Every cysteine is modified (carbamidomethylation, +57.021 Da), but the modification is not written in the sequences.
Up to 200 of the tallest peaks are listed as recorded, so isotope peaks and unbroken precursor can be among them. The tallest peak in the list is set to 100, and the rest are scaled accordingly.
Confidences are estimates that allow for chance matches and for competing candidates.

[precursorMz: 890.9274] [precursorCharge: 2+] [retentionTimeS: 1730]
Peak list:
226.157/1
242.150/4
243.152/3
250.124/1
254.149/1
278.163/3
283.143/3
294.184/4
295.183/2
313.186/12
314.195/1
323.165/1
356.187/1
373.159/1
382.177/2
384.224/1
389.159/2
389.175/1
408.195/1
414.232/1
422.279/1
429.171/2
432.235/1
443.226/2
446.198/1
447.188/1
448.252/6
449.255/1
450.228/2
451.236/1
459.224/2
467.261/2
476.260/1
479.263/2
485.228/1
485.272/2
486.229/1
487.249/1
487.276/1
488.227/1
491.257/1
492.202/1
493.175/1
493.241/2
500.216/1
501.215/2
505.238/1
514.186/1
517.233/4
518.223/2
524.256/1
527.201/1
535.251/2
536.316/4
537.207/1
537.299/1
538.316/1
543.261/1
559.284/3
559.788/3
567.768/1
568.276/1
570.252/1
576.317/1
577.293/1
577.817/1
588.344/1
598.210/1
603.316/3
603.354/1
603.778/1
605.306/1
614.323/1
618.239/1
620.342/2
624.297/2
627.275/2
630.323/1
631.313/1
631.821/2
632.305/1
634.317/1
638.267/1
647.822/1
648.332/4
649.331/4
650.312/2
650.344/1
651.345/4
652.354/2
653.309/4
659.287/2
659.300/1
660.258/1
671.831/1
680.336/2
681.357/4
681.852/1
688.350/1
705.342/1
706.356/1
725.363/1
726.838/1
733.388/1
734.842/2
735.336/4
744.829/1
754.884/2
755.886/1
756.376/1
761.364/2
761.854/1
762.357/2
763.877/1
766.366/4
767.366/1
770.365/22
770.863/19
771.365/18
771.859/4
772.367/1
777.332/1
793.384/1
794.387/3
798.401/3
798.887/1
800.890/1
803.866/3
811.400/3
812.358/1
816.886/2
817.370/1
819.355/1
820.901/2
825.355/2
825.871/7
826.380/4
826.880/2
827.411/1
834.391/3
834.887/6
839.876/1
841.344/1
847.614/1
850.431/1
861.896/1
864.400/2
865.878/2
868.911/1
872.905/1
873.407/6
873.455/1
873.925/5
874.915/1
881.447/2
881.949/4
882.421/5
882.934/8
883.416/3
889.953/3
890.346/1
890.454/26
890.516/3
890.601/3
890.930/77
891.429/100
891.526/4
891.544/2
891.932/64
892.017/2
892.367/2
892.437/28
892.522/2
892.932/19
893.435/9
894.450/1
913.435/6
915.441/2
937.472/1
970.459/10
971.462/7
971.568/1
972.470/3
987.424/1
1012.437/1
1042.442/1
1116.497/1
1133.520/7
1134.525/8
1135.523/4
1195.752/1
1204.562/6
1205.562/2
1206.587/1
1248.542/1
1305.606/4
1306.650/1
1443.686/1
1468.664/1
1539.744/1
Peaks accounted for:
294.184 y2 +FK
422.279 y3 +K
536.316 y4 +N
651.345 y5 +D
766.366 y6 +D
913.435 y7 +F
970.459 y8 +G
1133.520 y9 +Y
1204.562 y10 +A
1305.606 y11 +T
653.309 y11^2+
1468.664 y12 +Y
734.842 y12^2+
770.365 y13^2+ +A
834.391 y14^2+ +Q
242.150 b2 +IQ
313.186 b3 +A
577.293 b5 +YT
648.332 b6 +A
811.400 b7 +Y
634.317 y5-NH3
1116.497 y9-NH3
761.364 y13-H2O^2+
761.854 y13-NH3^2+
825.871 y14-NH3^2+
459.224 b4-NH3
559.284 b5-H2O
630.323 b6-H2O
631.313 b6-NH3
793.384 b7-H2O
794.387 b7-NH3
735.336 b13-H2O^2+
620.342 a6
882.421 p-NH3^2+
890.930 p^2+
505.238 internal DNKF
649.331 b6 isotope
652.354 y5 isotope
762.357 y13-NH3^2+ isotope
767.366 y6 isotope
770.863 y13^2+ isotope
771.365 y13^2+ 2nd isotope
771.859 y13^2+ 3rd isotope
826.380 y14-NH3^2+ isotope
826.880 y14-NH3^2+ 2nd isotope
834.887 y14^2+ isotope
891.429 p^2+ isotope
891.932 p^2+ 2nd isotope
892.437 p^2+ 3rd isotope
971.462 y8 isotope
972.470 y8 2nd isotope
1134.525 y9 isotope
1135.523 y9 2nd isotope
1205.562 y10 isotope
Plausible peptides:
1. IQAYTAYGFDDNKFK (low, 50%)
2. LQAYTAYGFDDNKFK (low, 50%)

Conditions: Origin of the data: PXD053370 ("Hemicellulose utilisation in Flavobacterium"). The sample analysed here came from Flavobacterium sp. F52. Recorded for this sample: strain: DSM2064 (UW101); material: whole cells; medium: minimal A medium with xyloglucan. Protease used: trypsin. Instrument | Orbitrap Fusion.